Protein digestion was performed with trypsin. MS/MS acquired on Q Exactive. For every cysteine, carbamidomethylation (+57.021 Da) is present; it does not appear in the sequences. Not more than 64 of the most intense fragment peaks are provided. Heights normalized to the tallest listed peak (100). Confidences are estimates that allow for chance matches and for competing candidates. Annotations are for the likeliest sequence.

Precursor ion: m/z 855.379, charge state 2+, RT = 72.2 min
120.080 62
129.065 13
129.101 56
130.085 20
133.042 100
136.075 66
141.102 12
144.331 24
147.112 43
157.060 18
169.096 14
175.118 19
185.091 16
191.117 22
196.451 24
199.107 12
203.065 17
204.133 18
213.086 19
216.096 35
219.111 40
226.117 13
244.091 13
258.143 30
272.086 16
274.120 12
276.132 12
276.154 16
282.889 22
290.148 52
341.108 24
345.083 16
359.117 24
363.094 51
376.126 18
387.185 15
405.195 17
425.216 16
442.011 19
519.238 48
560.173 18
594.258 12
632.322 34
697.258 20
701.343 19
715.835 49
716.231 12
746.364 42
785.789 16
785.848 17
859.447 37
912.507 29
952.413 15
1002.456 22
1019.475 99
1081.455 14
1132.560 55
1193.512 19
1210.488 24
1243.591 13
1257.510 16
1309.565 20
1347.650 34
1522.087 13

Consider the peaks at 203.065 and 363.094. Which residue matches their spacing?
The residue matching the gap of 160.029 is cysteine (C) with carbamidomethylation, residue mass 160.031.

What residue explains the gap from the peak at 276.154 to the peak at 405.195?
The distance between the peaks is 129.041, which fits the residue mass of glutamate (E), 129.043.

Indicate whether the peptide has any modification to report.
Modifications to report: none.

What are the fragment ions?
{"y1-H2O": 129.10, "y1-NH3": 130.09, "imm C(cam)": 133.04, "y1": 147.11, "b2": 203.07, "y2-H2O": 258.14, "y2": 276.15, "b3-H2O": 345.08, "b3": 363.09, "int. CSQ": 376.13, "y3-H2O": 387.19, "y3": 405.20, "y4": 519.24, "b5-H2O": 560.17, "y5": 632.32, "y6": 746.36, "y7": 859.45, "y8-NH3": 1002.46, "y8": 1019.48, "y9": 1132.56, "y10-NH3": 1243.59, "y11": 1347.65}

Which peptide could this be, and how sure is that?
SDCSQLCLNLNEEK [almost certain, 99%]